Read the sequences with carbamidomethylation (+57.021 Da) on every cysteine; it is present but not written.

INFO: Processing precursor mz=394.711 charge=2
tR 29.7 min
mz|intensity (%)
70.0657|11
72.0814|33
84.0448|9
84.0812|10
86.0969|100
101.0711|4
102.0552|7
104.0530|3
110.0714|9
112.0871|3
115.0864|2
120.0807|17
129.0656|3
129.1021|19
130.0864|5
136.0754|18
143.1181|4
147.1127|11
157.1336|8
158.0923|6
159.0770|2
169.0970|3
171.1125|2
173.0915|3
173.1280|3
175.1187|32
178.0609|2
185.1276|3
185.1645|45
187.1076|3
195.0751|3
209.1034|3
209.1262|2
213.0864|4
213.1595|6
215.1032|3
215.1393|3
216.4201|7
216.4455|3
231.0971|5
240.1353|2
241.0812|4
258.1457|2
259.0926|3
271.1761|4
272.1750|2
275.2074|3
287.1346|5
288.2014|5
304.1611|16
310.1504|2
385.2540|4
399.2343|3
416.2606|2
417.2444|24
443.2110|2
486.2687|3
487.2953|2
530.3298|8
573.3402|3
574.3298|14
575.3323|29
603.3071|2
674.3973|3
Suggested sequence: [Acetyl]-SELAQAK
Confidence in the match: 50%
Other contenders: other (50%)
Labelled peaks: 147.1127 y1, 417.2444 y4, 209.1262 y4^2, 530.3298 y5, 259.0926 b2, 443.2110 b4, 129.1021 y1-H2O, 130.0864 y1-NH3, 399.2343 y4-H2O, 241.0812 b2-H2O, 102.0552 a1, 231.0971 a2, 84.0448 imm E-H2O, 84.0812 imm K-NH3, 86.0969 imm L/I, 101.0711 imm Q

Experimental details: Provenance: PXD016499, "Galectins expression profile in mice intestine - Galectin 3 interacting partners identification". Sampled organism(s): Mus musculus. Sample details: strain: C57BL/6; material: jejunum enterocytes. Proteins were proteolysed with trypsin. Acquired with HCD fragmentation.